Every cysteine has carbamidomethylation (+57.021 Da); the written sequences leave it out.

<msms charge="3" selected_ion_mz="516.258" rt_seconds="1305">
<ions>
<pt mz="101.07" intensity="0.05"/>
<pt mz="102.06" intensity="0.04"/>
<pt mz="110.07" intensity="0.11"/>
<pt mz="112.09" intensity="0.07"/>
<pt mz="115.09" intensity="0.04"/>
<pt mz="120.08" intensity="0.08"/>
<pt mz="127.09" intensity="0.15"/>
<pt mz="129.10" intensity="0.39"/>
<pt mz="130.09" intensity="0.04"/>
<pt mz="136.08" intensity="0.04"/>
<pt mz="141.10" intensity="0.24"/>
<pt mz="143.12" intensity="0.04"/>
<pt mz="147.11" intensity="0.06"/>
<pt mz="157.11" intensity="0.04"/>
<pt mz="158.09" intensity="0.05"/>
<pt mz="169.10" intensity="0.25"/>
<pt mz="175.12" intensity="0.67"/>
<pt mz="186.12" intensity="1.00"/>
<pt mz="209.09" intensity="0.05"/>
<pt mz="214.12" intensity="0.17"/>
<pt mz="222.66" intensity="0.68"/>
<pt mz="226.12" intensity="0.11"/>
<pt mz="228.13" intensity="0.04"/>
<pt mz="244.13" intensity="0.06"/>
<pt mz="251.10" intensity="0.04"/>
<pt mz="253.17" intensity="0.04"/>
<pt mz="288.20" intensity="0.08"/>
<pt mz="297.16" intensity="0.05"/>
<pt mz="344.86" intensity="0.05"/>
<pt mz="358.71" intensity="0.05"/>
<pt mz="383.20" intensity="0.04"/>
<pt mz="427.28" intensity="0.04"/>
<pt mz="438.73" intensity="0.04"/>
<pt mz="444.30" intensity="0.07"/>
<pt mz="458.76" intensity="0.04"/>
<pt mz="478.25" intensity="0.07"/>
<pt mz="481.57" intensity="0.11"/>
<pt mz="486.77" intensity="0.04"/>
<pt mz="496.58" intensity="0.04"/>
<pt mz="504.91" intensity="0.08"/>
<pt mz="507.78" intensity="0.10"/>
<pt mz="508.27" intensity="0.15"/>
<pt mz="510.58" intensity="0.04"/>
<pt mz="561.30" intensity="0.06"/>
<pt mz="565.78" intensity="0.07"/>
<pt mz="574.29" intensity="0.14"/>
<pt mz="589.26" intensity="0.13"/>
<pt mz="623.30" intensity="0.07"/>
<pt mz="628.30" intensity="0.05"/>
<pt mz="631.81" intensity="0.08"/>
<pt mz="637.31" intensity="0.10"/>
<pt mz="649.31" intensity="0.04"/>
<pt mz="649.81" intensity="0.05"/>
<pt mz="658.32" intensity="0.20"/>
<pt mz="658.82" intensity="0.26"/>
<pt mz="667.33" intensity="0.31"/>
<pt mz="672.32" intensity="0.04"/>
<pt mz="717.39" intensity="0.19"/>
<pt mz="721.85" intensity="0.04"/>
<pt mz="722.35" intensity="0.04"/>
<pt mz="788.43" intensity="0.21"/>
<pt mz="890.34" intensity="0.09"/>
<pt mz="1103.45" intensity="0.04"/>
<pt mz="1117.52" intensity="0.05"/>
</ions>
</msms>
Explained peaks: y1 +R = 175.12; y3 +LR = 444.30; y3++ = 222.66; y9++ = 574.29; y10++ +D = 631.81; y11++ +A = 667.33; y12+++ +V = 478.25; b2 +NV = 214.12; y1-H2O = 157.11; y1-NH3 = 158.09; y3-NH3 = 427.28; y8-H2O++ = 507.78; y8-NH3++ = 508.27; y9-NH3++ = 565.78; y10-NH3++ = 623.30; y11-H2O++ = 658.32; y11-NH3++ = 658.82; a2 = 186.12; precursor-NH3+++ = 510.58; E immonium = 102.06; R-NH3 immonium = 112.09
Interpretation: NVADDTRSEDLRR
Confidence: 90%
PTMs: none
Formula: C60H103N23O25
Monoisotopic mass: 1545.7495 Da
Bonds covered: 6 of 12
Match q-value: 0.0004
Protein: Serine/arginine-rich splicing factor 10 (SRSF10, O75494)
Precursor neutral mass: 1545.752 Da
Order taken from the database: D5-D10, L11-R12

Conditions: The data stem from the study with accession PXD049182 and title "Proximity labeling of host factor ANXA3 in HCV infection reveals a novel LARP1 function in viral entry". Experimental condition: organism: Homo sapiens; hepatitis C virus; strain: Huh7.5; material: cell lysate streptavidin pull-down; extract: biotinylated proteins, streptavidin enrichment, in-gel trypsin digest. Digest: trypsin. Fragmentation: HCD; instrument: Q Exactive.